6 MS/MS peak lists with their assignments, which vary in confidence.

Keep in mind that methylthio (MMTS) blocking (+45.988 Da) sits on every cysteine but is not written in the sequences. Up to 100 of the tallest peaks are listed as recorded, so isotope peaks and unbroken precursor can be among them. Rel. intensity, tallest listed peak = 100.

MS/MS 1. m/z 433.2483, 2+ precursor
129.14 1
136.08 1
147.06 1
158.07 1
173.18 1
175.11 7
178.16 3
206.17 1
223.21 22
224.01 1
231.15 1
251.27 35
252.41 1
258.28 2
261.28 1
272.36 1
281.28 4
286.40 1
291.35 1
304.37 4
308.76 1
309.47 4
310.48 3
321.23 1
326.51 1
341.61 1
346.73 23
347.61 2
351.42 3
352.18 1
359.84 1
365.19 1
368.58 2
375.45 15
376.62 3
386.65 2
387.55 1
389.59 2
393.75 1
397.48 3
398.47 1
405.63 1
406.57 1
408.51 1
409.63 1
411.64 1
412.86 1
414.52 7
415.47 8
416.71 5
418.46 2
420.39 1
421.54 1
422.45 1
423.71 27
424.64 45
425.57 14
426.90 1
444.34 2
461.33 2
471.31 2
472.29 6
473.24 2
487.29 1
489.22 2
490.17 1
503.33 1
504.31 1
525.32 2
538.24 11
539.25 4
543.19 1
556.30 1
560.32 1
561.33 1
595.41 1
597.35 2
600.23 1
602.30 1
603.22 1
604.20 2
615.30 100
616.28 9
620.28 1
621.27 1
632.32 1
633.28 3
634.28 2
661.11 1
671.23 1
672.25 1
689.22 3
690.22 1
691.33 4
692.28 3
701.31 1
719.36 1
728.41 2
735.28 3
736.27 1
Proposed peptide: HIPGGGTVK, probability 70%
Peak labels: y7 at 615.30 | precursor-H2O++ at 424.64 | b2 at 251.27 | a2 at 223.21 | y7 M+1 at 616.28 | a8 at 691.33 | y7-H2O at 597.35 | y8 at 728.41

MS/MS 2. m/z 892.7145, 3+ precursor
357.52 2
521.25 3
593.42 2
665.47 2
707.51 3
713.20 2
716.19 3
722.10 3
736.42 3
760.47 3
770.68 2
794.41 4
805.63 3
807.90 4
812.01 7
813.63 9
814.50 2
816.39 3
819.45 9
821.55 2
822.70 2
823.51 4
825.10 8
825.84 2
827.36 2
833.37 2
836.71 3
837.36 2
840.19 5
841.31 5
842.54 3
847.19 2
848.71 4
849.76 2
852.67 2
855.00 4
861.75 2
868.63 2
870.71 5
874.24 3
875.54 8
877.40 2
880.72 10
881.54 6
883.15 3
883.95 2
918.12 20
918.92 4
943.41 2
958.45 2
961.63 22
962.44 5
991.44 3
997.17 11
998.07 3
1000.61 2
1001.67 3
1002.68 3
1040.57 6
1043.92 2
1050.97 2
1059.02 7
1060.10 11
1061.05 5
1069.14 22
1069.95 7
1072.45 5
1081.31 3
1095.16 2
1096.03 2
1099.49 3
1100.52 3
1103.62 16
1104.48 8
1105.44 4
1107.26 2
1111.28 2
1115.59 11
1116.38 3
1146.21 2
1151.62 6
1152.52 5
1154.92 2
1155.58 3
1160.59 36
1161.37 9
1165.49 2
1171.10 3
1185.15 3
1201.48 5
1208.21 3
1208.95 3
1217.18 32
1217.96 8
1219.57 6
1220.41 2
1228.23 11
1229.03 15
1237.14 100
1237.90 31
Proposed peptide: not identified

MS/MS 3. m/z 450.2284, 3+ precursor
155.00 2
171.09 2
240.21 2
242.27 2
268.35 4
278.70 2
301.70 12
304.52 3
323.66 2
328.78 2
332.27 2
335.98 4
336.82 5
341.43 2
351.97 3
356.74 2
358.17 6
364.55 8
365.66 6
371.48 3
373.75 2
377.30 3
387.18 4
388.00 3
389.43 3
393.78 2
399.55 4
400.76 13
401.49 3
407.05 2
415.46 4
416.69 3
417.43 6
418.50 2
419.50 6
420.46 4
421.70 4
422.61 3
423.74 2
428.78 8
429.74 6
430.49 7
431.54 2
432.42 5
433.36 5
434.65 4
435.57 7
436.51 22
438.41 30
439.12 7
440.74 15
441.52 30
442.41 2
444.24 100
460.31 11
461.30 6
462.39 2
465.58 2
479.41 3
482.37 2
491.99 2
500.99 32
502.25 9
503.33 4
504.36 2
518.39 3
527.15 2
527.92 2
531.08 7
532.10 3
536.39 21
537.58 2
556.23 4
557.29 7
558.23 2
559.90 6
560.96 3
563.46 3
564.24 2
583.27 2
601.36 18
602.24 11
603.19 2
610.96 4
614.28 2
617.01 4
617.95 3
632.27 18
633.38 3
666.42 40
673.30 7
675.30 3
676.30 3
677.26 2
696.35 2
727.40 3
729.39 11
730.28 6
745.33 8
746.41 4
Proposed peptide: QCAEAAQVLNKK, probability 99%
Chemical formula: C55H97N17O18S2; Error: -0.4 ppm; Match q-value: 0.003
Peak labels: precursor-H2O+++ at 444.24 | y9++ at 500.99 | y8++ at 436.51 | y10++ at 536.39 | y5 at 601.36 | y7++ at 400.76 | b6-H2O++ or y5++ at 301.70 | y6 at 729.39 | y4 at 502.25 | y6 M+1 at 730.28 | y4 M+1 at 503.33

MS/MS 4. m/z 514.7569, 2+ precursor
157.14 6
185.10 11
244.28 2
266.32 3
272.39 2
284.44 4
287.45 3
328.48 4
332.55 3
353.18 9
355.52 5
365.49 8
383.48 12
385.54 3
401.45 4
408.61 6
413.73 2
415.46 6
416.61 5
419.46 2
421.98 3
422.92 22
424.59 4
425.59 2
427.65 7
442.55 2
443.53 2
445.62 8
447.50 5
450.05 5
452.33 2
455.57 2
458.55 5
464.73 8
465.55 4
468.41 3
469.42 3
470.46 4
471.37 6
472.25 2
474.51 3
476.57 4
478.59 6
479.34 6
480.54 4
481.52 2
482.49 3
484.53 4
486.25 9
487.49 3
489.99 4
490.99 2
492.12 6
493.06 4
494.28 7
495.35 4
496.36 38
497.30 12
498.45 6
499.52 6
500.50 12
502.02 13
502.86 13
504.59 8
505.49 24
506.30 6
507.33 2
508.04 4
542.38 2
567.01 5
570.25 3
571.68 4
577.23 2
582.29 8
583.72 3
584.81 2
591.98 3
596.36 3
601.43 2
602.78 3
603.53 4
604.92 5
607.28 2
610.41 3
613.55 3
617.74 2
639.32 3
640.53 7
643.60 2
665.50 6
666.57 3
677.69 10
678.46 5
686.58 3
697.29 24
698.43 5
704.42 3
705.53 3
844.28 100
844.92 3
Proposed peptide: ALFDYNASK, probability 45%
Peak labels: y7 at 844.28 | y6 at 697.29 | precursor-H2O++ at 505.49 | y7++ at 422.92 | b2 at 185.10 | y5 at 582.29 | a2 at 157.14 | y6 M+1 at 698.43 | b5 at 610.41

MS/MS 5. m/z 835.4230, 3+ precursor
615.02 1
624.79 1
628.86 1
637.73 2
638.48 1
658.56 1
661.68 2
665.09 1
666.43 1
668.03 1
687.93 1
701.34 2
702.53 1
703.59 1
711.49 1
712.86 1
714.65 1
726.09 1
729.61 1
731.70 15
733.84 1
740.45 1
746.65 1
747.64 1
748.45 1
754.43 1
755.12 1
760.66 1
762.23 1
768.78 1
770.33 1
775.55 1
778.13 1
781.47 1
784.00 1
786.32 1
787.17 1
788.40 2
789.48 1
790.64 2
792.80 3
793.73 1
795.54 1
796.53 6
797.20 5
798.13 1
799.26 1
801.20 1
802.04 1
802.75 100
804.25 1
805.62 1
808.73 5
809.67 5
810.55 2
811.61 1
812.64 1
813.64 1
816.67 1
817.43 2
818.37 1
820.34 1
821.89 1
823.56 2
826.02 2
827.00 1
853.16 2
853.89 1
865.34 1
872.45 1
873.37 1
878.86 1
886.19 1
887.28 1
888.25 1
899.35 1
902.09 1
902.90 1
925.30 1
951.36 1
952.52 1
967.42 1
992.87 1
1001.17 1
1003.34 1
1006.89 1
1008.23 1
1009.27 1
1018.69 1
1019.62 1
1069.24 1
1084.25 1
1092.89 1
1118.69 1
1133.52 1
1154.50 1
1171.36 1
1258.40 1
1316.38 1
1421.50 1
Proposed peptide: none found

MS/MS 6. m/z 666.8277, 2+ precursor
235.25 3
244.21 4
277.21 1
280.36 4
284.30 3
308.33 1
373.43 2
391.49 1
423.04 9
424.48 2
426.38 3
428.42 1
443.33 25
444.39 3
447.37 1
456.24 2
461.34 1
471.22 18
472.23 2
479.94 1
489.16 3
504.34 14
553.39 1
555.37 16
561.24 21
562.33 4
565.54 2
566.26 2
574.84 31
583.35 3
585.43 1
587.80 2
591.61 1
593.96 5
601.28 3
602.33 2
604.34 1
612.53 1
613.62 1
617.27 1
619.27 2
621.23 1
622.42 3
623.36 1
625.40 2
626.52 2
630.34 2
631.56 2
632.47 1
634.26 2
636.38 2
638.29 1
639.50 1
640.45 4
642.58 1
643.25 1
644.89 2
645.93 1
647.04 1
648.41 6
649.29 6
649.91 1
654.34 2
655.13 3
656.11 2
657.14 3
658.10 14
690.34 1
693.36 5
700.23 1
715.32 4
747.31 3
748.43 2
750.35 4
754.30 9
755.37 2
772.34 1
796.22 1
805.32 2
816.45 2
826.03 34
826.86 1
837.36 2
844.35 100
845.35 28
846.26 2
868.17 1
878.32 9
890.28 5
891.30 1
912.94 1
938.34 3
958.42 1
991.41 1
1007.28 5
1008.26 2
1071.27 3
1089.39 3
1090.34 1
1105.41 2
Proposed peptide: EPVYPGEPGYPK, probability 98%
Chemical formula: C63H89N13O19; Error: +0.8 ppm; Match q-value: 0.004
Peak labels: y8 at 844.35 | y8 M+1 at 845.35 | y5 at 561.24 | b4-H2O at 471.22 | precursor-H2O++ at 658.10 | y9++ at 504.34 | b7-H2O at 754.30 | y8++ at 423.04 | y9 at 1007.28 | y5 M+1 at 562.33 | y2 at 244.21 | b4 at 489.16 | y7 at 747.31 | b7-H2O M+1 at 755.37 | y9 M+1 at 1008.26 | b4-H2O M+1 at 472.23 | y7 M+1 at 748.43

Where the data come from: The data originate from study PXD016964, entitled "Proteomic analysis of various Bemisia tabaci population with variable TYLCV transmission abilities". This sample is of Bemisia tabaci origin. The sample: material: whole adult insects; medium: cotton seedlings. Digested with trypsin. Measurements were performed with LTQ Orbitrap Velos as the instrument. Fragment masses are of low resolution, good to about 0.5 m/z.